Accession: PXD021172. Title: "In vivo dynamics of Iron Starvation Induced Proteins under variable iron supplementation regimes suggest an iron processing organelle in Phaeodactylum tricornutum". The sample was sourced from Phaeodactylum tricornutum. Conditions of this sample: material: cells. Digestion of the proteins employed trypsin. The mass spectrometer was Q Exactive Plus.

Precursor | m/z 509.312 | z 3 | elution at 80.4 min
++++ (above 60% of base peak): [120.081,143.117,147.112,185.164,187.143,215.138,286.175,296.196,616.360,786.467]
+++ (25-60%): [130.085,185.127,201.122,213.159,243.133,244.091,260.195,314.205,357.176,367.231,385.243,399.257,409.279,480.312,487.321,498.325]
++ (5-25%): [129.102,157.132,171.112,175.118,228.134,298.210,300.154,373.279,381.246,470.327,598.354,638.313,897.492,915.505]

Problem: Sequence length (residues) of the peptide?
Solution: Residue count: 14.

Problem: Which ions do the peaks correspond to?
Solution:
147.112 y_1
260.195 y_2
373.279 y_3
187.143 y_3^2
487.321 y_4
616.360 y_5
786.467 y_7
915.505 y_8
213.159 b_2
314.205 b_3
498.325 b_5
129.102 y_1-H2O
130.085 y_1-NH3
598.354 y_5-H2O
897.492 y_8-H2O
296.196 b_3-H2O
409.279 b_4-H2O
480.312 b_5-H2O
185.164 a_2
470.327 a_5
143.117 GL-CO internal
157.132 IA-CO internal
171.112 GL internal
185.127 IA internal
201.122 VT internal
215.138 TI internal
228.134 NI internal
243.133 LE internal
244.091 EN internal
286.175 TIA internal
298.210 IAL internal
300.154 LEG internal
357.176 LEN internal
385.243 VTIA internal
399.257 TIAL internal

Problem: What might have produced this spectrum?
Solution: IVTIALEGLENILK
Confidence: confident, 99%

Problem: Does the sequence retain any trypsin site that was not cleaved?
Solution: None were missed.

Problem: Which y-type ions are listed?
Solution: y1, y2, y3, y4, y5, y7 and y8.

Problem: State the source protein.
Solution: Importin subunit alpha (PHATRDRAFT_29174, B7G5I4), residues 441 to 454.